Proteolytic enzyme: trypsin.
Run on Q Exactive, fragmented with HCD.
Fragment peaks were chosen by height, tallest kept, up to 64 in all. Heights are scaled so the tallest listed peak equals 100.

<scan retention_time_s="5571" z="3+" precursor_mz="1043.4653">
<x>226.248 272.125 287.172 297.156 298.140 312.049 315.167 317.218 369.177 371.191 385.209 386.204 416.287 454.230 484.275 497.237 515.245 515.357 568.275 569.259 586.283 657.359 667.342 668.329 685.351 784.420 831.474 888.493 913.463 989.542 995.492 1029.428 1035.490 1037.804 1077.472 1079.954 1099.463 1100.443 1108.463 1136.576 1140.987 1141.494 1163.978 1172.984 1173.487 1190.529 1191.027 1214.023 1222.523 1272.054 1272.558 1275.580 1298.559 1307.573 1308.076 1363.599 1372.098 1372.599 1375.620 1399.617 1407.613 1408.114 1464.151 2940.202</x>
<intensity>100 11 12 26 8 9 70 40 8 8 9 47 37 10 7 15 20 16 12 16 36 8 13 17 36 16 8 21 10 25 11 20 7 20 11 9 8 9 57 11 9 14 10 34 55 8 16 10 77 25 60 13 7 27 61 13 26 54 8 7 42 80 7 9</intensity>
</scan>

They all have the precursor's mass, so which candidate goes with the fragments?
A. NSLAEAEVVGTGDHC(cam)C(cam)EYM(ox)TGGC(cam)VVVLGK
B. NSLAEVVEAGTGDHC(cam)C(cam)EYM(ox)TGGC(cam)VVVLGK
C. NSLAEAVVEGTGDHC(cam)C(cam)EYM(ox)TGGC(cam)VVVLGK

C, NSLAEAVVEGTGDHC(cam)C(cam)EYM(ox)TGGC(cam)VVVLGK.

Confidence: firm, 99%
Matched peaks: 1408.114 y26²⁺ 13C, 1222.523 y22²⁺, 315.167 b3, 1308.076 y24²⁺ 13C, 1272.558 y23²⁺ 13C, 1108.463 y20²⁺, 1173.487 y21²⁺ 13C, 1372.599 y25²⁺ 13C, 386.204 b4, 1407.613 y26²⁺, 317.218 y3, 416.287 y4, 685.351 b7, 586.283 b6, 1172.984 y21²⁺, 1307.573 y24²⁺, 1372.098 y25²⁺, 297.156 b3-H2O, 1272.054 y23²⁺, 989.542 y10, 888.493 y9, 1029.428 y18²⁺, 515.245 b5, 668.329 b7-NH3, 515.357 y5, 569.259 b6-NH3, 784.420 b8, 1191.027 y22-CH4SO²⁺ 13C, 497.237 b5-H2O, 1141.494 y21-CH4SO²⁺ 13C, 667.342 b7-H2O, 1363.599 b14-NH3, 1275.580 y24-CH4SO²⁺, 568.275 b6-H2O, 287.172 a3, 272.125 internal AEA, 1136.576 y11, 1163.978 y21-H2O²⁺, 913.463 b9, 1079.954 y19²⁺, 1140.987 y21-CH4SO²⁺, 385.209 internal LAEA, 1375.620 y26-CH4SO²⁺, 831.474 y8, 1190.529 y22-CH4SO²⁺, 371.191 internal AEAV, 657.359 a7, 1099.463 y20-H2O²⁺, 298.140 b3-NH3, 369.177 b4-NH3, 1298.559 y24-H2O²⁺, 1464.151 y27²⁺